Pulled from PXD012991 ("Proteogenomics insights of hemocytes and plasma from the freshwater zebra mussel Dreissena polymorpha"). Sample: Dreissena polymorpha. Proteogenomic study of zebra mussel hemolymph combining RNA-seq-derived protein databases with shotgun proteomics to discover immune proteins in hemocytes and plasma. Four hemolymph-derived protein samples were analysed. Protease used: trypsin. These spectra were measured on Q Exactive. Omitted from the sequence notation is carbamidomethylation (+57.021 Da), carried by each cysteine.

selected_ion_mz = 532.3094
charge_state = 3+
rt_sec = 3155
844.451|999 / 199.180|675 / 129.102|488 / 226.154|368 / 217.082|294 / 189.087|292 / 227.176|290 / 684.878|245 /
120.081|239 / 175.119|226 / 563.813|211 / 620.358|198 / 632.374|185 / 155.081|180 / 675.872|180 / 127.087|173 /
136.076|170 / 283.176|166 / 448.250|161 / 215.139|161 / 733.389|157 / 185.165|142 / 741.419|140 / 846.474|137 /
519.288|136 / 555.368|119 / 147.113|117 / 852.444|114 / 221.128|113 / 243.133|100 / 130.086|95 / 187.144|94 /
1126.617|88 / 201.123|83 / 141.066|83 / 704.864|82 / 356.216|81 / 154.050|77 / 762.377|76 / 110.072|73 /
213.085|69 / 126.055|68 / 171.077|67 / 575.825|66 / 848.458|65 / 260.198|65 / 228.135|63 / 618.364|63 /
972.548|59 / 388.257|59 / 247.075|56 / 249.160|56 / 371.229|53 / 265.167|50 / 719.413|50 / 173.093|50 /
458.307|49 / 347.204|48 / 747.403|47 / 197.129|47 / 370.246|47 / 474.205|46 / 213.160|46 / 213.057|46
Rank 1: LLELGPKPDIATTAR (confidence 0.99)
Modified residues: none
Precursor mass error: -1.7 ppm
Backbone bonds with an ion: 12 of 14
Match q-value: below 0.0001
Precursor neutral mass: 1593.906 Da
Residues the ladder does not order: G5-P6, T13-A14
Peak identities: y8 (844.451), a2 (199.180), internal PK (226.154), b2 (227.176), y13++ (684.878), y1 (175.119), y11++ (563.813), y12++ (620.358), y6 (632.374), internal GP (155.081), y13-H2O++ (675.872), internal GP-CO (127.087), internal GPK (283.176), y4 (448.250), internal LE-CO (215.139), y14++ (741.419), y5 (519.288), internal LE (243.133), y11 (1126.617), b3 (356.216), internal PD (213.085), y9 (972.548), internal AT (173.093), y3 (347.204), y7 (747.403)
Probable co-eluting peptide: SEIDMVQIK, charge 2, m/z 531.78; its peaks: y1 (147.113), b2 (217.082), y2 (260.198), y3 (388.257), y5 (618.364), y6 (733.389), y7 (846.474)